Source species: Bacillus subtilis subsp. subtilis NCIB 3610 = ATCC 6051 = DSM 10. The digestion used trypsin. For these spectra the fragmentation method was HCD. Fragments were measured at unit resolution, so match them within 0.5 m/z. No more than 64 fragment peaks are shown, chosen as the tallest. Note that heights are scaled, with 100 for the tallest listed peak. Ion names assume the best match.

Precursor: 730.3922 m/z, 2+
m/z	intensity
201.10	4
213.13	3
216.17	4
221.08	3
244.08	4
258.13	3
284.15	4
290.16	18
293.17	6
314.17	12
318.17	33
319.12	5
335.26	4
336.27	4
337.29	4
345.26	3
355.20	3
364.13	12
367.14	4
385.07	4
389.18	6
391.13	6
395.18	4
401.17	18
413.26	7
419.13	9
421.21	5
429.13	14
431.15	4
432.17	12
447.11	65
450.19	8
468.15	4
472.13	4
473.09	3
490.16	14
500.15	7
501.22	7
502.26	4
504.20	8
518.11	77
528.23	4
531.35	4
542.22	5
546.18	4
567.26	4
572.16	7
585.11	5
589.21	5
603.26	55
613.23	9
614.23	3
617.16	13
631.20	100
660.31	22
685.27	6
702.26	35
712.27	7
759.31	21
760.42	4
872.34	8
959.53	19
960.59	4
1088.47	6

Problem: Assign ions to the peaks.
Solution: 391.13 y3 | 504.20 y4 | 603.26 y5 | 660.31 y6 | 759.31 y7 | 959.53 y9 | 1088.47 y10 | 702.26 y13^2+ | 258.13 b3 | 355.20 b4-NH3 | 760.42 y7 M+1 | 960.59 y9 M+1

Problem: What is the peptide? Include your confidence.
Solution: GVTNESIVGVLSER, confident, 99%

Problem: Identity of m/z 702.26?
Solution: The ion observed at m/z 702.26 is y13^2+. It represents the last 13 residues (VTNESIVGVLSER), charge 2+.

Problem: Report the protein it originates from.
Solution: Plipastatin synthase subunit A (ppsA, P39845), residues 504 to 517; the same sequence is also encoded elsewhere (other genes: 1).